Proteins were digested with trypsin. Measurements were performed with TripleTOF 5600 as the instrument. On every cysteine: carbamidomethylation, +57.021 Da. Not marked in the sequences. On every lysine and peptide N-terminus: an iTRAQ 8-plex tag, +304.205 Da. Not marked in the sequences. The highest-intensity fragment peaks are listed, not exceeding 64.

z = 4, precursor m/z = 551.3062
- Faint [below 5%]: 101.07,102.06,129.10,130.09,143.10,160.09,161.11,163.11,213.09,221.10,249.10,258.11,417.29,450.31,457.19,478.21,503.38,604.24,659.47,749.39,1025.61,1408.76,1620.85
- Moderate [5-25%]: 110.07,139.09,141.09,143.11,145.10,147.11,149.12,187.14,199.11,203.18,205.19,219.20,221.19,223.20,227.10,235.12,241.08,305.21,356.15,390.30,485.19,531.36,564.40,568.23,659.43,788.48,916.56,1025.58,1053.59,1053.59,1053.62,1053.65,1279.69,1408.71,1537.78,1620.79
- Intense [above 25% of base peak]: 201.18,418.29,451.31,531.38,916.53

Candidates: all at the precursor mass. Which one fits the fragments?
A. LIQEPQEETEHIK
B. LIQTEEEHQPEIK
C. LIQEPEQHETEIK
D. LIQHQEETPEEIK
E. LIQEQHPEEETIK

E = LIQEQHPEEETIK. Count of matched b and y ions: 6 for A, 5 for B, 8 for C, 6 for D and 11 for E.

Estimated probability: 99%
Matched peaks: imm E (102.06), imm H (110.07), int. PE (227.10), int. HP (235.12), whole tag (305.21), a1 (390.30), b1 (418.29), y1 (451.31), int. PEEE (485.19), a2 (503.38), b2 (531.38), y2 (564.40), b3 (659.43), b4 (788.48), b5 (916.53), b6 (1053.59), b8 (1279.69), b9 (1408.71), b10 (1537.78), b11-H2O (1620.79)